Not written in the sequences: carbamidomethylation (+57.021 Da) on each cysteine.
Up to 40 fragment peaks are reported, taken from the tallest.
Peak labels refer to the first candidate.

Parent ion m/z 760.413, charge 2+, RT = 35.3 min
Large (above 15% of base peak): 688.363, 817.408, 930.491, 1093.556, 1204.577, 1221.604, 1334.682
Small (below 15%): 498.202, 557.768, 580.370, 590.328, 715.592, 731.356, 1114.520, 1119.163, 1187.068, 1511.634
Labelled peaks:
* 688.363 = y6
* 817.408 = y7 +E
* 930.491 = y8 +L
* 1093.556 = y9 +Y
* 1221.604 = y10 +Q
* 1334.682 = y11 +L
* 590.328 = b5
* 1204.577 = y10-NH3
Possible sequences:
#1 GKLQYLEGVIDER: 99%
Mods: none
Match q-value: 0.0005
Stretches of unproven order: G1-K2, G8-R13

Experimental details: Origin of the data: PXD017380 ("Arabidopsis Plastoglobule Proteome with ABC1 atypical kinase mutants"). Sample: Arabidopsis thaliana. Conditions of this sample: strain: Col-0; time: 2.5 weeks growth; medium: soil, 16 hour photoperiod. Cleavage enzyme: trypsin. Analysis was carried out on Q Exactive.